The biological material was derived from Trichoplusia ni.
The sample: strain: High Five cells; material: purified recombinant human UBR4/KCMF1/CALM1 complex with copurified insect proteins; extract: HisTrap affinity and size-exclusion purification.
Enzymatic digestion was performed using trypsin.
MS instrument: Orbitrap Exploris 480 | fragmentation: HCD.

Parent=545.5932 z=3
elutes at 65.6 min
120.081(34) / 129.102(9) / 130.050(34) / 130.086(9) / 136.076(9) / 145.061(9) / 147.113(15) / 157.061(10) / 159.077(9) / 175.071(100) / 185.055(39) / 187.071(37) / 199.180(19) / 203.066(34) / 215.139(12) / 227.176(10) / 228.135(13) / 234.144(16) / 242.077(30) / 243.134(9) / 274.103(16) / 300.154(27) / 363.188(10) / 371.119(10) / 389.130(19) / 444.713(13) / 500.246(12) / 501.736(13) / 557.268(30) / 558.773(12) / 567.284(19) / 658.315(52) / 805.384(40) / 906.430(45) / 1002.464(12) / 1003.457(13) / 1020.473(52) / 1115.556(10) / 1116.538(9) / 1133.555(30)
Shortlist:
- DSGEILNTFTGHESK, confident, 99%
Calculated mass: 1633.7584 Da | Error: -0.4 ppm | Matched intensity: 93% | Backbone bonds with an ion: 12 of 14 | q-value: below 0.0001 | Protein: WD repeat domain-containing protein 83 (LOC113508999, A0A7E5X484) | Protein's organism: Trichoplusia ni | Observed mass: 1633.758 Da
Fragment assignments:
- y1, 147.11
- y2, 234.14
- y3, 363.19
- y4, 500.25
- y5, 557.27
- y6, 658.32
- y7, 805.38
- y8, 906.43
- y9, 1020.47
- y10, 1133.56
- y10^2, 567.28
- b2, 203.07
- b4, 389.13
- y1-H2O, 129.10
- y1-NH3, 130.09
- y8-H2O^2, 444.71
- y9-H2O, 1002.46
- y9-H2O^2, 501.74
- y10-H2O, 1115.56
- y10-NH3, 1116.54
- y10-NH3^2, 558.77
- b2-H2O, 185.06
- b3-H2O, 242.08
- b4-H2O, 371.12
- a2, 175.07
- internal SG, 145.06
- internal TG, 159.08
- internal GE, 187.07
- internal IL-CO, 199.18
- internal EI-CO, 215.14
- internal IL, 227.18
- internal LN, 228.14
- internal EI, 243.13
- internal SGE, 274.10
- internal GEI, 300.15
- imm. F, 120.08